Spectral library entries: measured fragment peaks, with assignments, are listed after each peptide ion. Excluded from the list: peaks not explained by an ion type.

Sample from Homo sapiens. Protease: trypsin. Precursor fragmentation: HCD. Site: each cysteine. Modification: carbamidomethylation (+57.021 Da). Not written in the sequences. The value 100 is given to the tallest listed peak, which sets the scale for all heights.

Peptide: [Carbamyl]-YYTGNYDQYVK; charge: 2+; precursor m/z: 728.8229
(101.07, 5) "imm. Q"
(129.10, 7) "y_1-H2O"
(130.09, 8) "y_1-NH3"
(136.08, 100) "imm. Y"
(147.11, 15) "y_1"
(172.07, 3) "internal-GN"
(179.08, 52) "a_1"
(207.08, 43) "b_1"
(237.12, 6) "internal-YT-CO"
(246.18, 4) "y_2"
(265.12, 6) "internal-YT"
(278.11, 6) "internal-NY"
(370.14, 17) "b_2"
(409.25, 6) "y_3"
(453.18, 3) "b_3-H2O"
(471.19, 3) "b_3"
(510.20, 5) "b_4-H2O"
(537.30, 6) "y_4"
(544.26, 3) "y_9 2+"
(616.78, 8) "y_10-H2O 2+"
(652.33, 8) "y_5"
(815.39, 8) "y_6"
(929.43, 7) "y_7"
(969.43, 3) "y_8-NH3"
(986.46, 36) "y_8"
(1087.51, 42) "y_9"
(1250.57, 16) "y_10"
Reliability: very high